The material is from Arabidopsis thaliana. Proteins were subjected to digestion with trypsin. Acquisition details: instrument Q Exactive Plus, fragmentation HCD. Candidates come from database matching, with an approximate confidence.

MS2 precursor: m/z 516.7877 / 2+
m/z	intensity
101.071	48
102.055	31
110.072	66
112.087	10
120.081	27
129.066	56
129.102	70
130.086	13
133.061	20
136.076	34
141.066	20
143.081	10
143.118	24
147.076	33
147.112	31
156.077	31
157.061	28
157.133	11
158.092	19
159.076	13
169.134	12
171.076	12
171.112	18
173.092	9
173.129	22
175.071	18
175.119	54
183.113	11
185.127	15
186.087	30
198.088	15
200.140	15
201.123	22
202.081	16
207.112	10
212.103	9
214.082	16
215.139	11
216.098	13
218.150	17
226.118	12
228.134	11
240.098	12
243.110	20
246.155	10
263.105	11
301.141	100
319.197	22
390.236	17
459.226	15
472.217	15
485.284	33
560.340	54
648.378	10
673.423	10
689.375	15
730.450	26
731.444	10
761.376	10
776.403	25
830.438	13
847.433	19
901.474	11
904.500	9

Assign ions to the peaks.
y1 +K: 147.112
y2 +A: 218.150
y3 +T: 319.197
y4 +A: 390.236
y6 +GL: 560.340
y7 +L: 673.423
y8 +G: 730.450
y10 +SS: 904.500
b2 +GA: 129.066
b3 +S: 216.098
y1-H2O: 129.102
y1-NH3: 130.086
y2-H2O: 200.140
y2-NH3: 201.123
b3-H2O: 198.088
a2: 101.071
int. GLG: 228.134

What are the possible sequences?
1) GASSGLGLATAK - 99%

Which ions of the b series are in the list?
b2 and b3.

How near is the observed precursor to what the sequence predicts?
That is an error of -0.3 ppm, since the calculated m/z is 516.7878.

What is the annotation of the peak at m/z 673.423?
That peak, m/z 673.423, is y7: the last 7 residues (LGLATAK), charge 1+.

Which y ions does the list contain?
y1, y2, y3, y4, y6, y7, y8 and y10.